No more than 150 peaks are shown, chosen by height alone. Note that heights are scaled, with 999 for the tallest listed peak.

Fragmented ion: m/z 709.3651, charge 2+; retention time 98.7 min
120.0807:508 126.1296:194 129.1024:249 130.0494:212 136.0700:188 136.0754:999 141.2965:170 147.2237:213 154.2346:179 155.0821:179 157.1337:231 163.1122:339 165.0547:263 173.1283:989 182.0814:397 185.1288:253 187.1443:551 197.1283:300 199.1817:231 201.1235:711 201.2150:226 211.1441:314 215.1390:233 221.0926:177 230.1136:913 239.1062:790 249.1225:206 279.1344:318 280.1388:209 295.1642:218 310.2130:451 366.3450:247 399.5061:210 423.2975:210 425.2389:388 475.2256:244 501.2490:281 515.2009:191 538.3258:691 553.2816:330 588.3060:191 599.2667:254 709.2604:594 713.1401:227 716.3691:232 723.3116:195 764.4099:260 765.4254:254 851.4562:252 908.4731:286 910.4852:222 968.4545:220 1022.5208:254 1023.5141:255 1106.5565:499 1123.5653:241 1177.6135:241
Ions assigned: y1+ 182.0814; y2+ 295.1642; b2+ 211.1441; b3+ 310.2130; b4+ 423.2975; b5+ 538.3258; b8+ 851.4562; b9+ 908.4731; b10+ 1022.5208; b11+ 1123.5653; int PVID 425.2389; imm(Y) 136.0754
Best candidate: LPVIDPESGNTLY
Reliability: secure, 99%
Modifications: none | Elemental formula: C64H100N14O22 | Precursor mass error: +1.4 ppm | Matched intensity: 25% | Cleavages seen: 9 of 12 | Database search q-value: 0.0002 | Protein match: 5'-AMP-activated protein kinase subunit gamma-1 (PRKAG1, P54619) | Residues: 153-165

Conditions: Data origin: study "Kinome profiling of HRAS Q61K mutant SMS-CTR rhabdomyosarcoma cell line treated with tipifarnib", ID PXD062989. The sample was taken from Homo sapiens. Sample conditions: strain: SMS-CTR; material: rhabdomyosarcoma cell line; genotype: HRAS Q61K mutant; extract: multiplexed kinase inhibitor bead enrichment. Protein cleavage by trypsin. Instrument = Q Exactive HF; fragmentation = HCD.